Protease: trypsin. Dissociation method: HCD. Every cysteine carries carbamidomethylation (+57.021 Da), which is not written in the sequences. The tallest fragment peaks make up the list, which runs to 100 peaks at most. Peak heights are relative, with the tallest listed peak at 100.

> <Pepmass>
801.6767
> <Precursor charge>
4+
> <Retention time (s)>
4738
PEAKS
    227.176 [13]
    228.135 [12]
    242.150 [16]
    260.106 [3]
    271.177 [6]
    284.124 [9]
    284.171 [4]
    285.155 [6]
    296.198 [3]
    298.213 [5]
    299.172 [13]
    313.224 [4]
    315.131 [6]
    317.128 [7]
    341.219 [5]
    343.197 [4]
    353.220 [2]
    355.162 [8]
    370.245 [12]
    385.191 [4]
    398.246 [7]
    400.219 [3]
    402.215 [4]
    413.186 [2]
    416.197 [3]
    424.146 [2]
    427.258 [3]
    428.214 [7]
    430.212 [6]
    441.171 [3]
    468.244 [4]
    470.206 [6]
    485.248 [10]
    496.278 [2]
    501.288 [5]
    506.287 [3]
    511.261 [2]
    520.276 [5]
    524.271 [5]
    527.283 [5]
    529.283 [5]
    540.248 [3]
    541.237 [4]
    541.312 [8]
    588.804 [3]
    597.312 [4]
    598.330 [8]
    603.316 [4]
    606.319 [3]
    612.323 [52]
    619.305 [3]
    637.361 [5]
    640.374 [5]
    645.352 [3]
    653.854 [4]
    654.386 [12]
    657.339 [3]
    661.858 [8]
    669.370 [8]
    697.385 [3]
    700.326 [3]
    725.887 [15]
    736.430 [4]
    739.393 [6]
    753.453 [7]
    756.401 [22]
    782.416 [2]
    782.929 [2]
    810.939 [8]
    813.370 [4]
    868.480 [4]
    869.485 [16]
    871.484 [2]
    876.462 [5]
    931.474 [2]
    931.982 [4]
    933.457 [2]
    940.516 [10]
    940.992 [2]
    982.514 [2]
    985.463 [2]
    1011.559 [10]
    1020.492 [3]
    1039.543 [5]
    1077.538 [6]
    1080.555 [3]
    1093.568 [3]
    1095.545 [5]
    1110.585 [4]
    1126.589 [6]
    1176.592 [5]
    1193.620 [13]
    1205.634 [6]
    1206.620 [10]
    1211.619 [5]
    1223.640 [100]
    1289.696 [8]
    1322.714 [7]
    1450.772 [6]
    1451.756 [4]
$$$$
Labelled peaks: 1223.640 = y12; 612.323 = y12²⁺; 756.401 = y7; 869.485 = y8; 242.150 = int. LQ; 725.887 = y15²⁺; 299.172 = int. GIGA; 227.176 = b2; 1193.620 = b12-H2O; 228.135 = int. NL; 654.386 = b6; 1206.620 = y12-NH3; 485.248 = y4; 940.516 = y9; 1011.559 = y10; 284.124 = int. PDA; 661.858 = y13²⁺; 810.939 = y17²⁺; 598.330 = y5; 355.162 = int. PDAA; 669.370 = y6; 428.214 = int. IAEN; 753.453 = b7; 1322.714 = y13; 317.128 = int. QMG; 1205.634 = y12-H2O; 315.131 = int. AEN; 1126.589 = y11; 430.212 = int. LQMG; 1450.772 = y15; 341.219 = int. IGAV; 876.462 = y18²⁺; 1039.543 = b10; 1211.619 = b12; 524.271 = b5-NH3; 298.213 = b3; 637.361 = b6-NH3; 1110.585 = b11; 736.430 = b7-NH3; 603.316 = y12-H2O²⁺; 468.244 = int. PDAAL; 931.982 = y19-NH3²⁺; 284.171 = y2; 343.197 = int. TLQ; 868.480 = b8; 427.258 = b4; 260.106 = int. QM; 506.287 = y10²⁺; 982.514 = b9
Candidate: IIAENLVDNGATLQMGIGAVPDAALSALSNHK (99%)
Chemical formula: C138H231N39O46S
Precursor mass error: +3.8 ppm
Cleavages seen: 24 of 31
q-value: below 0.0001
Observed mass: 3202.678 Da
Residues whose order the peaks leave open: N5-L6, L13-Q14, G16-I17, G18-A19, S29-N30, H31-K32